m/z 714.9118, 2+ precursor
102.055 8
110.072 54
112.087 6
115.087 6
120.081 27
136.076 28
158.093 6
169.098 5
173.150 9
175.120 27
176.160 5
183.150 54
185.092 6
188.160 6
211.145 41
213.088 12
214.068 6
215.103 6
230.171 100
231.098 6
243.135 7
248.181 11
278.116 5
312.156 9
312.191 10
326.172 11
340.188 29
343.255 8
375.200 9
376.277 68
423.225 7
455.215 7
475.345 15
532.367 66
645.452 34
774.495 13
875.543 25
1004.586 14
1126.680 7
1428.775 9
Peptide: VDPLETELGVK(tmt) (confidence 0.99)
Formula: C61[13C]4H110N13[15N]O21
Calculated monoisotopic mass: 1427.8075 Da
Precursor error: +1.1 ppm
Matched intensity: 52%
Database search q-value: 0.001
Source protein: Ubiquitin-protein ligase E3A (UBE3A, Q05086)
Organism: Homo sapiens
Explained peaks:
102.055 8 imm. E
110.072 54 unknown
112.087 6 unknown
115.087 6 unknown
120.081 27 unknown
136.076 28 unknown
158.093 6 unknown
169.098 5 unknown
173.150 9 unknown
175.120 27 unknown
176.160 5 unknown
183.150 54 unknown
185.092 6 unknown
188.160 6 unknown
211.145 41 unknown
213.088 12 unknown
214.068 6 unknown
215.103 6 b2
230.171 100 cleaved tag
231.098 6 unknown
243.135 7 unknown
248.181 11 unknown
278.116 5 unknown
312.156 9 b3
312.191 10 unknown
326.172 11 int. DPL
340.188 29 int. PLE
343.255 8 unknown
375.200 9 unknown
376.277 68 y1
423.225 7 unknown
455.215 7 int. DPLE
475.345 15 y2
532.367 66 y3
645.452 34 y4
774.495 13 y5
875.543 25 y6
1004.586 14 y7
1126.680 7 unknown
1428.775 9 unknown

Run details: Sampled organism(s): Homo sapiens. Proteolysis: trypsin. Data were collected on Q Exactive HF-X. Fragments with a clear isotope pattern were recalculated as singly charged ions.